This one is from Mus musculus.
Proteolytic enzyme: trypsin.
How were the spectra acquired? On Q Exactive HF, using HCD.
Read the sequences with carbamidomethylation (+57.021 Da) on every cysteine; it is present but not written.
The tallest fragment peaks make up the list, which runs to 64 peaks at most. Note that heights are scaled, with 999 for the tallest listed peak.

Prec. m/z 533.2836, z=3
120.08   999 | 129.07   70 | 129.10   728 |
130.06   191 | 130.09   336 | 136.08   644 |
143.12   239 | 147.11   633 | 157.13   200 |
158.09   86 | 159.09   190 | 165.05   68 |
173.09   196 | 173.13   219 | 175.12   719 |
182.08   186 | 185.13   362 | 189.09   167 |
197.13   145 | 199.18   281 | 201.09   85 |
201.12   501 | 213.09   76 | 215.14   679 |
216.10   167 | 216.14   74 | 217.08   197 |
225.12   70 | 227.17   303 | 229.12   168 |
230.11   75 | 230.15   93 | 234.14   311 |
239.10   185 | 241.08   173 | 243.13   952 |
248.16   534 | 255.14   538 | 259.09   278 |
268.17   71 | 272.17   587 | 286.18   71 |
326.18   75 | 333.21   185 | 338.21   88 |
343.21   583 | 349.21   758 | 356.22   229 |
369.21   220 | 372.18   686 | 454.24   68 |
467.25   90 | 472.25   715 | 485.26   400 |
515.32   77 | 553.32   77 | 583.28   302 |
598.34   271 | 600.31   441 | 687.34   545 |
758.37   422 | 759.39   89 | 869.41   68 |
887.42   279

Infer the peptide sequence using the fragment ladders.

A precursor at m/z 533.2836 with charge 3+ means a neutral mass of 1596.829 Da.

y ladder, starting at 19.018 for water plus a proton, read from the C-terminus:
y1 175.12: +156.10 = R
y2 272.17: +97.05 = P
y3 343.21: +71.04 = A
y4 472.25: +129.04 = E
y5 600.31: +128.06 = Q
y6 687.34: +87.03 = S
y7 758.37: +71.03 = A
y8 887.42: +129.05 = E
Beyond the last y ion, up to the whole peptide (MH+): 710.42 = a stretch of undetermined residues

b series, N-terminal end first, starting from the mass of a proton (1.007):
b2 243.13: +242.12 = a gap consistent with E + L/I, or K + N
b3 372.18: +129.05 = E
b4 485.26: +113.08 = L/I
b5 598.34: +113.08 = L/I

Given the precursor mass, the b ion at 598.34 and the y ion at 887.42 break bonds that are 113.08 apart: L/I

What the steps support is [242.12]ELLLEASQEAPR; they leave the rest open. L is written for L/I.

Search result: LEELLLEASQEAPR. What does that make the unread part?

242.12 = LE (calculated 242.127)
Peptide mass: 1596.836 Da (calculated).

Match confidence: almost certain
Peak assignments:
158.09  y1-NH3
173.09  EA-CO internal
175.12  y1
199.18  LL-CO internal
201.09  EA internal
215.14  a2
216.10  SQ internal
225.12  b2-H2O
227.17  LL internal
241.08  EE-H2O internal
243.13  b2
255.14  y2-NH3
259.09  EE internal
272.17  y2
326.18  y3-NH3
338.21  ELL-H2O internal
343.21  y3
356.22  ELL internal
372.18  b3
454.24  y4-H2O
467.25  b4-H2O
472.25  y4
485.26  b4
583.28  y5-NH3
598.34  b5
600.31  y5
687.34  y6
758.37  y7
869.41  y8-H2O
887.42  y8